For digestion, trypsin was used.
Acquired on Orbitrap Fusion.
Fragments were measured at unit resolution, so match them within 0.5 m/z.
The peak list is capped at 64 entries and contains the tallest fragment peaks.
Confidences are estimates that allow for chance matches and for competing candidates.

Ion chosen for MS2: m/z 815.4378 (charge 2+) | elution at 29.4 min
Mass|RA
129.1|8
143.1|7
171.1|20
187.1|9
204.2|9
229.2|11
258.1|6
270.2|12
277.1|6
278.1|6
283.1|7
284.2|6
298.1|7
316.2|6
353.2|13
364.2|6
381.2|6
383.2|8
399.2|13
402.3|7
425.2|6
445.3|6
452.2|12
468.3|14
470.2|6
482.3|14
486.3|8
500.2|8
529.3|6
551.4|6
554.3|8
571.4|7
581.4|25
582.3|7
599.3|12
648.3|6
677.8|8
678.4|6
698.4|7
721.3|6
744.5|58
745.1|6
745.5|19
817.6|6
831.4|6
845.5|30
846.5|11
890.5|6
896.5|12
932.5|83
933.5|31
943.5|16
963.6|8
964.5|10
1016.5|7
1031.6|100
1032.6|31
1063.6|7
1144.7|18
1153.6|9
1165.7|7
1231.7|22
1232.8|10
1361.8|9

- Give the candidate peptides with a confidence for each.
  {"AVVESIVSTPMNNIR": "99%"}

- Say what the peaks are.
  y3 (402.3) | y6 (744.5) | y7 (845.5) | y8 (932.5) | y9 (1031.6) | y10 (1144.7) | y11 (1231.7) | b2 (171.1) | b3 (270.2) | b4 (399.2) | b5 (486.3) | b6 (599.3) | b7 (698.4) | b4-H2O (381.2) | b5-H2O (468.3) | b6-H2O (581.4) | a2 (143.1) | a6 (571.4) | y7 isotope (846.5) | y8 isotope (933.5) | y9 isotope (1032.6) | y11 isotope (1232.8)

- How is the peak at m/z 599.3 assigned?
  Ion: b6. m/z: 599.3. Corresponds to the first 6 residues (AVVESI), charge 1+.

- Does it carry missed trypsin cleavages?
  There are none.

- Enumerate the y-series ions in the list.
  y3, y6, y7, y8, y9, y10 and y11.